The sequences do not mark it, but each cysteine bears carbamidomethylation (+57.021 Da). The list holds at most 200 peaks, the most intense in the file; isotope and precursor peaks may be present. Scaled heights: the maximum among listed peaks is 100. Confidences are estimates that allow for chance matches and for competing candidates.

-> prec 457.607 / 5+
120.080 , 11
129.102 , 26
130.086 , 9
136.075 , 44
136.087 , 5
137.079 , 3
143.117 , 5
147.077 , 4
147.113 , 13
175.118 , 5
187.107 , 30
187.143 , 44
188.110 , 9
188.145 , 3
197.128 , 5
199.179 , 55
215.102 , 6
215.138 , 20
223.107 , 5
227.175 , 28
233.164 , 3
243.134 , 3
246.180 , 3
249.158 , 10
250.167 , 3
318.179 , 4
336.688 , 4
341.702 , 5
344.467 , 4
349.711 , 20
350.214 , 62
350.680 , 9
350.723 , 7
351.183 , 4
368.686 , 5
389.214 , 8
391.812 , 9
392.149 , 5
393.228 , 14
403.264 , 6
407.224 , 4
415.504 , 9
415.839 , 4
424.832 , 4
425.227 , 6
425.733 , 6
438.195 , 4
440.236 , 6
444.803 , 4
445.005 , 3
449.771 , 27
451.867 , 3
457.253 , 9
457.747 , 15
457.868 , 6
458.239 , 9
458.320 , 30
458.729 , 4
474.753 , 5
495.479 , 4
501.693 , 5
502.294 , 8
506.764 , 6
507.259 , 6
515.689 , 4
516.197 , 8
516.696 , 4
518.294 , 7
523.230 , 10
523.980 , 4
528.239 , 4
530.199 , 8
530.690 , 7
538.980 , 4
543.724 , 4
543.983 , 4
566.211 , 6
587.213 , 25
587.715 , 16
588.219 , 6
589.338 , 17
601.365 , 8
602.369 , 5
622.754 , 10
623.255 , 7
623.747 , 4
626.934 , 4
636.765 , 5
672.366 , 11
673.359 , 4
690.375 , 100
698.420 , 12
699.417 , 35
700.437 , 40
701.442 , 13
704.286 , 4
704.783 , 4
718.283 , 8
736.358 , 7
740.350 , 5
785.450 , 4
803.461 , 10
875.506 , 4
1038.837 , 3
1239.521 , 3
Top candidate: no reliable match
Observed mass: 2282.999 Da

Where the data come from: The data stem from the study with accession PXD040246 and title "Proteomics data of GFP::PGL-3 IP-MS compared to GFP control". Sample: Caenorhabditis elegans. Sample details: material: embryos; treatment: heat stress (26 °C); extract: GFP-Trap immunoprecipitation. Protease used: trypsin. The peptide ions were fragmented by HCD; the mass spectrometer was Orbitrap Exploris 480.